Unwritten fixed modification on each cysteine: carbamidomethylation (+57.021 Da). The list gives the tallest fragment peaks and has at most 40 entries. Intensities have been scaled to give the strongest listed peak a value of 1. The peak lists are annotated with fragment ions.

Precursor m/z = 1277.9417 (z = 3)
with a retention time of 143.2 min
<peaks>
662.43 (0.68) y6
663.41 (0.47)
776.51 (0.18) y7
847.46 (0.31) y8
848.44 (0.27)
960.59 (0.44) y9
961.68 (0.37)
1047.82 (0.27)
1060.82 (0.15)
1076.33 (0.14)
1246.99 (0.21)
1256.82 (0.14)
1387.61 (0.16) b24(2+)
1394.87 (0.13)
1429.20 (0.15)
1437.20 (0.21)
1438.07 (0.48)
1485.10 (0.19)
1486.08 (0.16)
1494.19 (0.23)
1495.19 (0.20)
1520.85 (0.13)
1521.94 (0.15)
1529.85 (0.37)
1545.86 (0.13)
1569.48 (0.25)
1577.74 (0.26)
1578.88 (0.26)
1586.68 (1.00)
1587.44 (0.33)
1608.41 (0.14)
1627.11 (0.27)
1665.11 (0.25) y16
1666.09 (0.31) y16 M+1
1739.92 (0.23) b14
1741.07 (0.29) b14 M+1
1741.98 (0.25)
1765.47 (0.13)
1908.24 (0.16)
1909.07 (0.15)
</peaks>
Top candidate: YENFDIRNDDTLENPAFLGNTFDAVIANPPYSAK
How sure: highly likely, 90%
Formula: C172H251N43O57
Backbone bonds with an ion: 7 of 33
From protein: site-specific DNA-methyltransferase (adenine-specific) (hsdM, A0A0H3K971)
Order taken from the database: Y1-N14, P15-L18, G19-A24, P29-K34

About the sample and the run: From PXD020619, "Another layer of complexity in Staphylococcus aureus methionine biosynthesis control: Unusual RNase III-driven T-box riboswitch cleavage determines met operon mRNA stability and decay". The material is from Staphylococcus aureus subsp. aureus str. Newman. Sample details: strain: Newman; material: cells; medium: chemically defined medium without methionine; treatment: methionine addition after methionine deprivation; dose: 10 mM methionine; time: 60 min after methionine addition; method: Orbitrap Elite, label-free. Digestion enzyme: trypsin. The fragments were produced by CID. MS2 resolution: low (0.5 m/z tolerance).